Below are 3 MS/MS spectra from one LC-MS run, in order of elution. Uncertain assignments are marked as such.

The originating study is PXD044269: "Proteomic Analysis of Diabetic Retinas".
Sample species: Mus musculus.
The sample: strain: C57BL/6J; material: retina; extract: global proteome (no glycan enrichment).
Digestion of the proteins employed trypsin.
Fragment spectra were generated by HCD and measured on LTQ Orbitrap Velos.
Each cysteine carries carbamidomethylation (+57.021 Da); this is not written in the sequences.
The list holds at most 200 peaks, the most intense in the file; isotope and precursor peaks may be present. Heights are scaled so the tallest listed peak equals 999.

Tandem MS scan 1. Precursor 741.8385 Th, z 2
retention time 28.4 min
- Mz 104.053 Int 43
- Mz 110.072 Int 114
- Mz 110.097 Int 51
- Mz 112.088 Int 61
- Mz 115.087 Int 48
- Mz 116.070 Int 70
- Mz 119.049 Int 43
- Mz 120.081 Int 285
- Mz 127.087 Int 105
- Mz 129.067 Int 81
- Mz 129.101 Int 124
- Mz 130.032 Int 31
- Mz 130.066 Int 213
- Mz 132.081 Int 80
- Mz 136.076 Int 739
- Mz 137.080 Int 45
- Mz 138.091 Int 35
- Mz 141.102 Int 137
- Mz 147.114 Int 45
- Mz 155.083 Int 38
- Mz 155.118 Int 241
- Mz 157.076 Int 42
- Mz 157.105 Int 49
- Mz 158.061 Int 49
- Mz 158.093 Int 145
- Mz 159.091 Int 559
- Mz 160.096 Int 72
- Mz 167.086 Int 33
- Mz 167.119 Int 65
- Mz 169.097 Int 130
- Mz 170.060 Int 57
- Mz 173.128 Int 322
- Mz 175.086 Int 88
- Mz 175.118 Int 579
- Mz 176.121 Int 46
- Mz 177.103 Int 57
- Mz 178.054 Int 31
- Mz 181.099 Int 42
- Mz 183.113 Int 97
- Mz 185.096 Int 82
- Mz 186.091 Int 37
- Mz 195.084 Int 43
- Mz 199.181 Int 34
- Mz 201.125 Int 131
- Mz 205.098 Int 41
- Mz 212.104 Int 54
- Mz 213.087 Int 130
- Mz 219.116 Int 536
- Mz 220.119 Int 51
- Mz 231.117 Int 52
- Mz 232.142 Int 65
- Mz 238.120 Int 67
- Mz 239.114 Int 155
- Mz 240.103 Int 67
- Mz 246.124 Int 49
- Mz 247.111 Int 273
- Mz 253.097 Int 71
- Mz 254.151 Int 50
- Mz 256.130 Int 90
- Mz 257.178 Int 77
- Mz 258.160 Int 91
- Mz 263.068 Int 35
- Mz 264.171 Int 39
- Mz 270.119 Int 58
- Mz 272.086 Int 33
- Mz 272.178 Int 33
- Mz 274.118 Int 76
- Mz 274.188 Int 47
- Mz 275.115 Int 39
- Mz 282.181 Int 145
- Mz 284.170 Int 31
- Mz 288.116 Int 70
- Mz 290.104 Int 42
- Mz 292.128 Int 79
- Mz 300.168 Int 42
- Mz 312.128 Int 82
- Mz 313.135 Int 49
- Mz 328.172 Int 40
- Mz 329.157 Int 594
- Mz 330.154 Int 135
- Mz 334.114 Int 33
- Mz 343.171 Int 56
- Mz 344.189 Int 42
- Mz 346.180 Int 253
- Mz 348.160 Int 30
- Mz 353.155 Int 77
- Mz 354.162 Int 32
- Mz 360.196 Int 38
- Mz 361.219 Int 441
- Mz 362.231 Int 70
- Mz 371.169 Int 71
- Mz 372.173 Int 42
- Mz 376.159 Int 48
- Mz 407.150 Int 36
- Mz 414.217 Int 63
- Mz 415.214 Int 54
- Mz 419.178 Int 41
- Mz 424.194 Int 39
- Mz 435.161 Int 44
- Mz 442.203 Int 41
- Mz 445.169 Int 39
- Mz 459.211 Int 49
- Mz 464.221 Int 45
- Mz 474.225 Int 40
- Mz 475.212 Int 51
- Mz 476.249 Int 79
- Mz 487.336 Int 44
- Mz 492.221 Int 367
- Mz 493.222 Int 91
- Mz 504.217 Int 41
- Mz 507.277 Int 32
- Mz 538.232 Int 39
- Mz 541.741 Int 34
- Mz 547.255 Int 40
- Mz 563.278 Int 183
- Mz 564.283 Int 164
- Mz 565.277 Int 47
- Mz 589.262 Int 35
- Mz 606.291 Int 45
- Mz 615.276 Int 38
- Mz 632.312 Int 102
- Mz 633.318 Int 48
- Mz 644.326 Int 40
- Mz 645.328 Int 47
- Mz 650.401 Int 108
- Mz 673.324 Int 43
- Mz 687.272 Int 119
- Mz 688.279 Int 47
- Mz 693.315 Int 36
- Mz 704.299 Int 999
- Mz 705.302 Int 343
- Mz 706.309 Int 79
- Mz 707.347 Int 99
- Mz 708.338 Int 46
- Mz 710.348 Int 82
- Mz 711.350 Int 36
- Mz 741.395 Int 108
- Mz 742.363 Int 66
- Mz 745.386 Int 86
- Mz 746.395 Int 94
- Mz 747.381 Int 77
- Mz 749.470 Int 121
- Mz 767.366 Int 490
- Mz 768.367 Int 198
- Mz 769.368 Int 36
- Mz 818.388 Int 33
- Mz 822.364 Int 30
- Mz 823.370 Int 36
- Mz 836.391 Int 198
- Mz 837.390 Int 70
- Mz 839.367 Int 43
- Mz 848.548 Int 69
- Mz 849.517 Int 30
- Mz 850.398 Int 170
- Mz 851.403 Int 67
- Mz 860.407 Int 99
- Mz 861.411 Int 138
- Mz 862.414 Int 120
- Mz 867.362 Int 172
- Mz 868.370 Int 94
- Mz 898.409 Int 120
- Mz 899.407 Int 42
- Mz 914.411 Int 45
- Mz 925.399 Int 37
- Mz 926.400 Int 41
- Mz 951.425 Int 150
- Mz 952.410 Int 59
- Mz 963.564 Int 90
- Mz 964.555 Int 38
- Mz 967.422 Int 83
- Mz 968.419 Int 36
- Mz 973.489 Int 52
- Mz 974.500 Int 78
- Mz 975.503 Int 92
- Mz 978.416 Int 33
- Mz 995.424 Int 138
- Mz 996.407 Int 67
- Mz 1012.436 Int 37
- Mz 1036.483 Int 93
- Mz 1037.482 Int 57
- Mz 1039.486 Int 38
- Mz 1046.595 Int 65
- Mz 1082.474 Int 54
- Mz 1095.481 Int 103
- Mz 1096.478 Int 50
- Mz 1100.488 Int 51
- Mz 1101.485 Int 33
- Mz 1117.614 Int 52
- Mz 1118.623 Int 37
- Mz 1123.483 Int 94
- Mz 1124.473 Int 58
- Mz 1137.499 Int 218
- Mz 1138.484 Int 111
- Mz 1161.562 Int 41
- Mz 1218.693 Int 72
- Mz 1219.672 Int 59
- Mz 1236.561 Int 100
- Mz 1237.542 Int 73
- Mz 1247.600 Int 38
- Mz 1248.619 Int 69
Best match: M(ox)VVWDEE(me)GFQGR
Conf.: likely, 80%
Competing matches: another sequence or form - long shot, 20%
Neutral mass: 1481.662 Da
Peak identities: 175.118 [y_1+], 232.142 [y_2+], 360.196 [y_3+], 507.277 [y_4+], 707.347 [y_6+], 836.391 [y_7+], 951.425 [y_8+], 1137.499 [y_9+], 1236.561 [y_10+], 247.111 [b_2+], 346.180 [b_3+], 1123.483 [b_9+], 158.093 [y_1-NH3+], 343.171 [y_3-NH3+], 547.255 [y_5-NH3+], 818.388 [y_7-H2O+], 183.113 [b_2-CH4SO+], 282.181 [b_3-CH4SO+], 328.172 [b_3-H2O+], 219.116 [a_2+], 1095.481 [a_9+], 104.053 [immonium M], 112.088 [immonium R-NH3], 120.081 [immonium F], 159.091 [immonium W], 160.096 [immonium W isotope], 176.121 [y_1+ isotope], 220.119 [a_2+ isotope], 837.390 [y_7+ isotope], 1096.478 [a_9+ isotope]

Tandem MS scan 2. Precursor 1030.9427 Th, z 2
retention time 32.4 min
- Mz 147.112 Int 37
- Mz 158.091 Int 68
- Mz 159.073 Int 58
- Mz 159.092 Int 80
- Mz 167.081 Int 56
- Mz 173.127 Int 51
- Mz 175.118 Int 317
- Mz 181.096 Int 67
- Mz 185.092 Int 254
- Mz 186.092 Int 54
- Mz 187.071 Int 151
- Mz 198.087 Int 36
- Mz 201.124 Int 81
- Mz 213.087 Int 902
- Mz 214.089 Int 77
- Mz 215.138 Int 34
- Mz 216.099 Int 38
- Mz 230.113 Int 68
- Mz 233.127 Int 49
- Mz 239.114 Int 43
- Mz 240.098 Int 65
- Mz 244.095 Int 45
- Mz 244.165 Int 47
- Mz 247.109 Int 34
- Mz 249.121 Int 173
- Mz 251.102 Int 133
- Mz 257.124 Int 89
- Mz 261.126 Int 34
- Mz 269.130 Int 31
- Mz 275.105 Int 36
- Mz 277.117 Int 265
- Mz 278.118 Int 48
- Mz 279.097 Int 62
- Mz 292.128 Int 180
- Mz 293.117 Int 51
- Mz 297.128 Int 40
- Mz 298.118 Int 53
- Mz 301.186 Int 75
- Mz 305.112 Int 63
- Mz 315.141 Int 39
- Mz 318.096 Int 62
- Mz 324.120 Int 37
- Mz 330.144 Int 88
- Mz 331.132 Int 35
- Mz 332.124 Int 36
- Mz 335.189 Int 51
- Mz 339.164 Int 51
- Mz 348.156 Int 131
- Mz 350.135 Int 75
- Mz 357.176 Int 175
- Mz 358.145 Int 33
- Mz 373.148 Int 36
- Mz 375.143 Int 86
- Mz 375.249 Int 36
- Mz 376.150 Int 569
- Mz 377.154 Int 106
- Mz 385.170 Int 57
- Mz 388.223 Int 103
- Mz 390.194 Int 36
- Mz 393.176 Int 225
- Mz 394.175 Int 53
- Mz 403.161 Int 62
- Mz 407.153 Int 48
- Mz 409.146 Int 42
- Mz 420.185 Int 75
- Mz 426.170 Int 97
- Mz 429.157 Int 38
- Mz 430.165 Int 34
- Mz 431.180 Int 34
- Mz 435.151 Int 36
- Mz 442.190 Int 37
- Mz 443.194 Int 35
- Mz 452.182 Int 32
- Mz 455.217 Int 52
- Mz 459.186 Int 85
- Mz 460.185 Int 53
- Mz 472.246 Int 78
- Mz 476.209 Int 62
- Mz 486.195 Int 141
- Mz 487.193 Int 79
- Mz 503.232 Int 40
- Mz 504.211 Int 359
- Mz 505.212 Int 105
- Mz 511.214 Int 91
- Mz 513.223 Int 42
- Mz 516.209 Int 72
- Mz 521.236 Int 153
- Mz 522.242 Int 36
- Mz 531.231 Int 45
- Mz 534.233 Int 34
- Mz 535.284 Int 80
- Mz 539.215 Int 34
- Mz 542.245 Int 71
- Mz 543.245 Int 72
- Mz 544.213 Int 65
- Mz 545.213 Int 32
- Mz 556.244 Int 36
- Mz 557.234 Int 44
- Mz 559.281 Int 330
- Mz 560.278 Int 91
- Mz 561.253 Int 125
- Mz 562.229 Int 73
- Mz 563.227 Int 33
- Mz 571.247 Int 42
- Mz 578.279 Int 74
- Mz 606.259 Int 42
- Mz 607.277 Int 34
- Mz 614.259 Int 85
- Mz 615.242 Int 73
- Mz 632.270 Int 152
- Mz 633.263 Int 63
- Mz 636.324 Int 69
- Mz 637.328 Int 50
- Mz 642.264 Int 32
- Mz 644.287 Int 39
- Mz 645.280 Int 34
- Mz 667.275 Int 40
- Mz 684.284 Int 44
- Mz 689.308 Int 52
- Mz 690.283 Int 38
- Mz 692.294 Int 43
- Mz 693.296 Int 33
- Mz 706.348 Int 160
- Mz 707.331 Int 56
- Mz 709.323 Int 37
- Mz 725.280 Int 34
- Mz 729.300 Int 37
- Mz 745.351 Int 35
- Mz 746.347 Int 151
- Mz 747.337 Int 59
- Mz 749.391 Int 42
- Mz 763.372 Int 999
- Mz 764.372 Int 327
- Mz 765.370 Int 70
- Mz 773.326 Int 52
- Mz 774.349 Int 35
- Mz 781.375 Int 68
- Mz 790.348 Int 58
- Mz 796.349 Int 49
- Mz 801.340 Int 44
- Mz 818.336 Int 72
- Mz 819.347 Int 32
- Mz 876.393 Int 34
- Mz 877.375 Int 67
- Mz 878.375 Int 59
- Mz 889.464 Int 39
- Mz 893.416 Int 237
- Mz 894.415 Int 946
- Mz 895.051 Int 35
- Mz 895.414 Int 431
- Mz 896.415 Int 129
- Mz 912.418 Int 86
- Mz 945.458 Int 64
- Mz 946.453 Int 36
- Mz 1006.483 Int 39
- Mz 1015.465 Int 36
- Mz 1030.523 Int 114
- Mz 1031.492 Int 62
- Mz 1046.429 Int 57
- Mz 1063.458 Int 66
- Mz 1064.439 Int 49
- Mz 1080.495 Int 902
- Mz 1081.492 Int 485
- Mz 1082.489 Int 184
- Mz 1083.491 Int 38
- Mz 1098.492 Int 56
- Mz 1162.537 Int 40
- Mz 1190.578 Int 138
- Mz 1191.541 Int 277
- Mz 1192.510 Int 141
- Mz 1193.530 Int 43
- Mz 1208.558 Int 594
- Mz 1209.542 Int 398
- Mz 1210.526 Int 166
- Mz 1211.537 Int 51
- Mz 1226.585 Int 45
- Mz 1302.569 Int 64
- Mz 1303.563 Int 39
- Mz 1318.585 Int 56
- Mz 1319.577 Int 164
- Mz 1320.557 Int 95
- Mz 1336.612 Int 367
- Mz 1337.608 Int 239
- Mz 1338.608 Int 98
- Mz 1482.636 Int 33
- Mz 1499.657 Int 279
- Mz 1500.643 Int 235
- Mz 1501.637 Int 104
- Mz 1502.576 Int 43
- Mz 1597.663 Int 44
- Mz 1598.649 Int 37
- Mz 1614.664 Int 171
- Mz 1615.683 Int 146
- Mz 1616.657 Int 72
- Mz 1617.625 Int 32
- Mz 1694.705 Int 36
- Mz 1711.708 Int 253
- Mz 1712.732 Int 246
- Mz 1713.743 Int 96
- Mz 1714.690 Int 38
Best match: unidentified
Neutral mass: 2059.871 Da

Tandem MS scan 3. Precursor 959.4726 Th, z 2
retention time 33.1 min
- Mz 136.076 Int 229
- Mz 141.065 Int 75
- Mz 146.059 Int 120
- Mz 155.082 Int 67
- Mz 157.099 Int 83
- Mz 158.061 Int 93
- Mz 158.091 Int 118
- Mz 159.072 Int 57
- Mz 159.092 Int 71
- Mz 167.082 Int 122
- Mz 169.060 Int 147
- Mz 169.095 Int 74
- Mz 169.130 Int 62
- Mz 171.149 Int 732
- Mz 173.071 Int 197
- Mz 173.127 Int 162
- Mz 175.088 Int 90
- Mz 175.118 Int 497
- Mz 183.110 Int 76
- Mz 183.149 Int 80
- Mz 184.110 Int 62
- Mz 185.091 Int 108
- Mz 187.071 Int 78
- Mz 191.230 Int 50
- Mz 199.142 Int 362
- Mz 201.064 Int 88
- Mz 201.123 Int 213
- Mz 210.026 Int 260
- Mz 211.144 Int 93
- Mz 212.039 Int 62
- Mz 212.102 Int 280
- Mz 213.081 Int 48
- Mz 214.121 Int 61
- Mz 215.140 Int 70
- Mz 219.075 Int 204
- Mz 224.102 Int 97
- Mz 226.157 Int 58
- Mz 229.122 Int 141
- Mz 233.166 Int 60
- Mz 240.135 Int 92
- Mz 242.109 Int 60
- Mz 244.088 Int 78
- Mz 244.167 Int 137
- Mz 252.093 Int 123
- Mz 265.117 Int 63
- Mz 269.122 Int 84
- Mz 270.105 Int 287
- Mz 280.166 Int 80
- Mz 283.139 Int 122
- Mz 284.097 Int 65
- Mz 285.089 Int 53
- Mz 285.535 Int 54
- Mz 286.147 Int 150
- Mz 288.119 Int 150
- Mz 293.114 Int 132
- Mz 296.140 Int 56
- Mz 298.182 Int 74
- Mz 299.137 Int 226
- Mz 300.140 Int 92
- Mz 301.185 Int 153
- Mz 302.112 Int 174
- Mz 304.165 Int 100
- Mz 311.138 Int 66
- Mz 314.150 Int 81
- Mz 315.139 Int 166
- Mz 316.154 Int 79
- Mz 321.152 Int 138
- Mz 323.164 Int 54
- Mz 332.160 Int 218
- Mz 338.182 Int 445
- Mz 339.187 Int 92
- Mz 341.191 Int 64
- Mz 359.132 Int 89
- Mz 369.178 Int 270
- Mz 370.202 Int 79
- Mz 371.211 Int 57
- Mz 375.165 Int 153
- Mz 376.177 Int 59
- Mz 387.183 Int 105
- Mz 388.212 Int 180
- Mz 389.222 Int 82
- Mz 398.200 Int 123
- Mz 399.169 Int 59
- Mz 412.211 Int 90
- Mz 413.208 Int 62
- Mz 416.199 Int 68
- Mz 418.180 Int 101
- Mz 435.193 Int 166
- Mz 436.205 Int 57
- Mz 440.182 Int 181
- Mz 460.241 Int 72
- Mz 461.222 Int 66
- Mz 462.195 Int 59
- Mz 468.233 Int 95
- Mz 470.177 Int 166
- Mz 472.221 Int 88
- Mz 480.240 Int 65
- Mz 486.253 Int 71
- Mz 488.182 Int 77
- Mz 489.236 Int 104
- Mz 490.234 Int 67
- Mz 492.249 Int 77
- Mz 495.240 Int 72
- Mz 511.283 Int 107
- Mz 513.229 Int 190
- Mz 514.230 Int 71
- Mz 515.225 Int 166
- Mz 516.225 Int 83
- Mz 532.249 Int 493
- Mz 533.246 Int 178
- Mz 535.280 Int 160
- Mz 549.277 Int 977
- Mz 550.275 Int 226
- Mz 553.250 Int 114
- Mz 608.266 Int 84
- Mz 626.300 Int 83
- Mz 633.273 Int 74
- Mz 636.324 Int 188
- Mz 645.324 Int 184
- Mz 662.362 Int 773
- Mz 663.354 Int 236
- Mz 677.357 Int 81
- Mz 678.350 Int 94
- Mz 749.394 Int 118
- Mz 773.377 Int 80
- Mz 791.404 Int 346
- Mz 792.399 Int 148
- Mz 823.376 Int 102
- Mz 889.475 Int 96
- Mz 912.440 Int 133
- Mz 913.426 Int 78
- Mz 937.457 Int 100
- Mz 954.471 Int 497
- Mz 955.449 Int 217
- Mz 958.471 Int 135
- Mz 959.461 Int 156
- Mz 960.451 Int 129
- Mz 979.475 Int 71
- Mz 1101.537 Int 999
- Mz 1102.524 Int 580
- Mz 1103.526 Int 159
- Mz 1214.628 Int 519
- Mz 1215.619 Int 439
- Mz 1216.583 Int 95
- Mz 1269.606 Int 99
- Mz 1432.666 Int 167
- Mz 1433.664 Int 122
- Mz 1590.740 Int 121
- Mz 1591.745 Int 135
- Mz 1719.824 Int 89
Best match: VVEGTW(diox)IFYELPNYR
Conf.: very likely, 90%
Explained intensity: 45%
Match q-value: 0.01
Protein's organism: Mus musculus
Neutral mass: 1916.931 Da
Peak identities: 175.118 [y_1+], 338.182 [y_2+], 549.277 [y_4+], 662.362 [y_5+], 791.404 [y_6+], 954.471 [y_7+], 1101.537 [y_8+], 1214.628 [y_9+], 1432.666 [y_10+], 1590.740 [y_12+], 1719.824 [y_13+], 199.142 [b_2+], 486.253 [b_5+], 158.091 [y_1-NH3+], 321.152 [y_2-NH3+], 435.193 [y_3-NH3+], 532.249 [y_4-NH3+], 645.324 [y_5-NH3+], 937.457 [y_7-NH3+], 171.149 [a_2+], 169.060 [int. EG-H2O], 183.149 [int. LP-CO], 187.071 [int. EG], 211.144 [int. LP], 212.102 [int. PN], 265.117 [int. YE-CO], 288.119 [int. EGT], 293.114 [int. YE], 304.165 [int. W(diox)I-CO], 311.138 [int. FY], 332.160 [int. W(diox)I], 375.165 [int. PNY], 440.182 [int. FYE], 136.076 [immonium Y], 159.092 [immonium W], 339.187 [y_2+ isotope], 550.275 [y_4+ isotope], 1433.664 [y_10+ isotope], 1591.745 [y_12+ isotope]